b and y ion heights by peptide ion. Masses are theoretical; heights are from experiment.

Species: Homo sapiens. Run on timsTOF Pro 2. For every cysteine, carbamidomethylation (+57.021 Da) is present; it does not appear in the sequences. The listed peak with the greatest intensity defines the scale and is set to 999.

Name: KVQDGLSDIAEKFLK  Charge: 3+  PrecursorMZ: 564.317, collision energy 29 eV
268.184 847 y4^2 / 356.229 507 b3 / 407.265 277 y3 / 424.766 706 y7^2
471.256 382 b4 / 478.756 753 b9^2 / 482.279 743 y8^2 / 525.795 497 y9^2
528.278 628 b5 / 535.360 889 y4 / 582.337 565 y10^2 / 610.848 460 y11^2
641.362 497 b6 / 642.843 586 b12^2 / 664.403 539 y5 / 668.361 649 y12^2
716.378 999 b13^2 / 728.394 628 b7 / 732.391 403 y13^2 / 735.440 607 y6
772.920 429 b14^2 / 781.925 586 y14^2 / 843.421 628 b8 / 848.524 298 y7
956.505 497 b9 / 963.551 330 y8 / 1050.583 309 y9 / 1156.584 220 b11
1284.679 335 b12

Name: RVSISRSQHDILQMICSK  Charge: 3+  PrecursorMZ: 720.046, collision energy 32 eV
394.175 838 y3 / 526.291 644 b9^2 / 583.805 387 b10^2 / 638.300 508 y5
760.918 693 b13^2 / 826.438 999 b14^2 / 882.981 910 b15^2 / 962.996 564 b16^2
992.527 959 y8

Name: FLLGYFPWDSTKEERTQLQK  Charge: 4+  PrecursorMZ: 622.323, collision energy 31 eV
261.160 308 b2 / 387.235 619 y6^2 / 594.329 523 b5 / 617.362 421 y5
674.365 245 y11^2 / 731.878 312 y12^2 / 741.397 476 b6 / 773.463 282 y6
824.918 999 y13^2 / 873.444 725 y14^2 / 902.505 114 y7 / 946.979 607 y15^2
1028.510 80 y16^2 / 1057.021 379 y17^2 / 1159.643 291 y9

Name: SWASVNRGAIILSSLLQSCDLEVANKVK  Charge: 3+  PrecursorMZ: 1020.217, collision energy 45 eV
246.181 764 y2 / 274.119 758 b2 / 559.356 711 y5 / 634.859 523 b12^2
658.425 818 y6 / 678.375 74 b13^2 / 695.853 422 y12^2 / 721.891 999 b14^2
752.395 603 y13^2 / 787.467 758 y7 / 900.551 288 y8 / 952.512 617 y17^2
1015.578 718 y9 / 1022.536 382 b19^2 / 1042.543 335 b10 / 1080.049 718 b20^2
1155.627 402 b11 / 1262.641 335 y11 / 1264.697 804 y23^2 / 1268.711 349 b12
1355.743 181 b13 / 1357.747 503 y25^2 / 1390.699 67 y12 / 1555.859 87 b15
1616.868 208 y14

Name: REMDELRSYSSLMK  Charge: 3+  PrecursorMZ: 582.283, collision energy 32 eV
278.153 607 y2 / 391.237 495 y3 / 465.727 538 b7^2 / 486.253 603 y8^2
509.243 581 b8^2 / 532.218 982 b4 / 542.795 637 y9^2 / 565.301 349 y5
590.774 392 b9^2 / 607.316 560 y10^2 / 634.290 521 b10^2 / 661.261 599 b5
664.829 564 y11^2 / 677.806 512 b11^2 / 728.365 344 y6 / 730.350 375 y12^2
734.348 612 b12^2 / 774.345 405 b6 / 794.871 542 y13^2 / 799.869 999 b13^2
815.397 482 y7 / 930.446 603 b7 / 1084.582 435 y9 / 1598.730 254 b13

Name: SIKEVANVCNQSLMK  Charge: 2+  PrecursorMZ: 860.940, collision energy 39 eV
458.261 484 b4 / 628.366 780 b6 / 720.371 999 y6 / 880.402 437 y7
1093.513 86 y9 / 1164.550 531 y10 / 1243.610 734 b11 / 1263.618 406 y11
1330.642 414 b12

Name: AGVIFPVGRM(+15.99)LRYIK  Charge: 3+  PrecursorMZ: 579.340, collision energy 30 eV
228.134 217 b3 / 341.218 150 b4 / 423.260 248 y3 / 488.287 238 b5
579.329 334 b11^2 / 579.361 378 y4 / 624.866 650 y10^2 / 657.379 233 b12^2
698.400 559 y11^2 / 754.942 999 y12^2 / 795.453 23 b14^2 / 804.476 323 y13^2
832.987 652 y14^2

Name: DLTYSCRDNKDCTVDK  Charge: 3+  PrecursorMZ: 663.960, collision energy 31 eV
330.166 661 b3 / 490.229 179 y8^2 / 625.793 953 y10^2 / 684.796 867 b11^2
705.809 628 y11^2 / 737.313 344 y6 / 749.325 615 y12^2 / 830.856 999 y13^2
864.869 476 b14^2 / 881.380 728 y14^2 / 922.383 741 b15^2 / 1011.420 152 b8
1125.463 470 b9

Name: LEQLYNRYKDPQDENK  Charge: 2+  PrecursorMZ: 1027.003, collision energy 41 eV
633.284 522 y5 / 730.337 558 y6 / 845.364 630 y7 / 973.458 999 y8
1208.642 279 b9 / 1323.669 657 b10

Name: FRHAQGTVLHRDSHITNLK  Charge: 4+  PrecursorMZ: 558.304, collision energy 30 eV
260.197 217 y2 / 304.177 682 b2 / 320.669 660 b5^2 / 349.180 317 b6^2
374.240 447 y3 / 399.704 999 b7^2 / 406.735 556 y7^2 / 441.236 369 b3
449.238 643 b8^2 / 475.287 539 y4 / 505.780 543 b9^2 / 512.273 534 b4
542.299 321 y9^2 / 588.372 100 y5 / 610.828 456 y10^2 / 640.331 434 b5
652.360 352 b11^2 / 667.370 552 y11^2 / 697.353 152 b6 / 709.874 161 b12^2
716.905 743 y12^2 / 725.430 421 y6 / 753.390 369 b13^2 / 767.428 269 y13^2
795.939 521 y14^2 / 798.401 165 b7 / 821.919 465 b14^2 / 859.968 321 y15^2
878.461 382 b15^2 / 895.487 300 y16^2 / 897.469 239 b8

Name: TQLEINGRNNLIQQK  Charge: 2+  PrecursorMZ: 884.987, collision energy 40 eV
230.114 999 b2 / 403.230 711 y3 / 472.240 206 b4 / 516.314 741 y4
912.490 876 b8 / 1140.576 525 b10 / 1184.649 463 y10 / 1253.660 731 b11
1297.734 752 y11 / 1366.744 855 b12 / 1494.802 546 b13